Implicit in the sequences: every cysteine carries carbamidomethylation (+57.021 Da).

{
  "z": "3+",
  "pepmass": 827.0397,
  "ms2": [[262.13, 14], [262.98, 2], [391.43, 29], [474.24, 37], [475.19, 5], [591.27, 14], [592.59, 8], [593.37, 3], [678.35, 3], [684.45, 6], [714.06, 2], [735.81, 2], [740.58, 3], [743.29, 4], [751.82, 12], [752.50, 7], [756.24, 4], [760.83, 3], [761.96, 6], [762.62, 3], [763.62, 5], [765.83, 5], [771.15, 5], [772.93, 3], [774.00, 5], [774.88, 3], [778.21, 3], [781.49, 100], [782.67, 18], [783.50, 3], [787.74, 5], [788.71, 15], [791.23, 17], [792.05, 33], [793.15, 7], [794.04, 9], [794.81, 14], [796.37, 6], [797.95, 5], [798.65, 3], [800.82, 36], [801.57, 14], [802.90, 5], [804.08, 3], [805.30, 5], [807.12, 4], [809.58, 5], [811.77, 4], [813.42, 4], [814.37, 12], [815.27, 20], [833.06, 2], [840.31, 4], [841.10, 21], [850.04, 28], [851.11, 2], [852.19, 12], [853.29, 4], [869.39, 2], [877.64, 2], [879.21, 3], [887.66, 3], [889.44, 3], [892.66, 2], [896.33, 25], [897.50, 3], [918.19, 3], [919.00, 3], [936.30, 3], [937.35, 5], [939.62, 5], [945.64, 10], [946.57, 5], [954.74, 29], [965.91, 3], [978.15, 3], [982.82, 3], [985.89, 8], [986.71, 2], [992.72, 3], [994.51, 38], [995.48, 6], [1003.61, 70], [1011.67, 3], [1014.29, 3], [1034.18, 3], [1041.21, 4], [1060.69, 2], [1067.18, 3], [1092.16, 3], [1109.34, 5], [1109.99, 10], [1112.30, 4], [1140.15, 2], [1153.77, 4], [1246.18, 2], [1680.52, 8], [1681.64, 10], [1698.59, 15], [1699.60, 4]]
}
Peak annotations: [(262.13, "y2 +SR"), (474.24, "y4 +PD"), (781.49, "y7 +PPI"), (391.43, "y7 2+"), (852.19, "y8 +A"), (939.62, "y9 +S"), (896.33, "y19 2+"), (1041.21, "b9"), (1112.30, "b10 +A"), (814.37, "b16 2+"), (1698.59, "b17 +A"), (850.04, "b17 2+"), (1003.61, "b20 2+ +PPI"), (792.05, "y23-H2O 3+"), (591.27, "b5-H3PO4"), (1014.29, "b10-H3PO4"), (592.59, "b12-H3PO4 2+"), (1680.52, "b17-H2O"), (1681.64, "b17-NH3"), (800.82, "b17-H3PO4 2+"), (841.10, "b17-H2O 2+"), (954.74, "b20-H3PO4 2+"), (994.51, "b20-H2O 2+"), (1060.69, "b22-H3PO4 2+"), (794.81, "p-H3PO4 3+"), (475.19, "y4 iso1"), (782.67, "y7 iso1"), (853.29, "y8 iso1"), (1699.60, "b17 iso1")]
Top hit: SRS[+79.9663]PT[+79.9663]PPSAAGLGSNSAPPIPDSR
Reliability: 0.60
Alternative assignments: SRS[+79.9663]PTPPS[+79.9663]AAGLGSNSAPPIPDSR 0.15; S[+79.9663]RS[+79.9663]PTPPSAAGLGSNSAPPIPDSR 0.10; S[+79.9663]RSPT[+79.9663]PPSAAGLGSNSAPPIPDSR 0.10
The site of the modification is ambiguous.
Species: Mus musculus
Observed mass: 2478.097 Da

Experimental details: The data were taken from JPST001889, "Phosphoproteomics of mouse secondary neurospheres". The sample derives from Mus musculus. Conditions of this sample: material: secondary neurospheres (neural stem cells). Proteolysis: trypsin. The experiment used LTQ Orbitrap as its mass spectrometer. Fragment m/z values are accurate only to about 0.5.